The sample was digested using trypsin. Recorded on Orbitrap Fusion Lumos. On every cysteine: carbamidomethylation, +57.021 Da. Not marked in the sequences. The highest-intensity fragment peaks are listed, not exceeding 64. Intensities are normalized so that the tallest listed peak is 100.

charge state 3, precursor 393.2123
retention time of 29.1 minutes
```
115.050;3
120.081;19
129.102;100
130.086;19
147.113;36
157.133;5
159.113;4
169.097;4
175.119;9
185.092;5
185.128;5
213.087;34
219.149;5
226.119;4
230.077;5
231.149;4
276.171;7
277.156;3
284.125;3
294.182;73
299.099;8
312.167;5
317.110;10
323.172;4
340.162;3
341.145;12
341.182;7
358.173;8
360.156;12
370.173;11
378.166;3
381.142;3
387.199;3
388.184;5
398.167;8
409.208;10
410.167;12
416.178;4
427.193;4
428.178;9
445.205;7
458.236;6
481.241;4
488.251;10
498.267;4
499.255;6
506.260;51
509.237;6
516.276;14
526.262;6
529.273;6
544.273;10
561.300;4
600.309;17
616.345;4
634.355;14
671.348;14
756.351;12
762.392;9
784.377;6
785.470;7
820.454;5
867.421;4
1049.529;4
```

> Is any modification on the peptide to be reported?
No, none to report.

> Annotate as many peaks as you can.
internal GG 115.050, Imm-F 120.081, y(1)-H2O 129.102, y(1)-NH3 130.086, y(1) 147.113, b(2)-NH3 169.097, internal PD-CO 185.092, internal PD 213.087, b(3)-NH3 226.119, internal GGD 230.077, y(2)-H2O 276.171, y(2)-NH3 277.156, y(2) 294.182, internal GGDS 317.110, b(4)-H2O 340.162, b(4)-NH3 341.145, internal KPD 341.182, b(4) 358.173, internal PDF 360.156, y(3) 409.208, b(5)-H2O 427.193, b(5)-NH3 428.178, b(5) 445.205, y(4)-H2O 488.251, y(4) 506.260, a(6) 516.276, b(6)-H2O 526.262, b(6) 544.273, y(5)-H2O 616.345, y(5) 634.355, y(7) 820.454, b(9)-NH3 867.421, y(10) 1049.529

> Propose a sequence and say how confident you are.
{"KGGDSVKPDFK": "high"}

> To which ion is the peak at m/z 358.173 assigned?
The m/z 358.173 peak is b(4), meaning the first 4 residues (KGGD), charge 1+.

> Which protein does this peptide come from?
Uncharacterized protein (g.32109, A0A1B6FI56, Cuerna arida), residues 330 to 340 (not unique: other genes encoding it, 2).

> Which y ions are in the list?
y1, y2, y3, y4, y5, y7 and y10.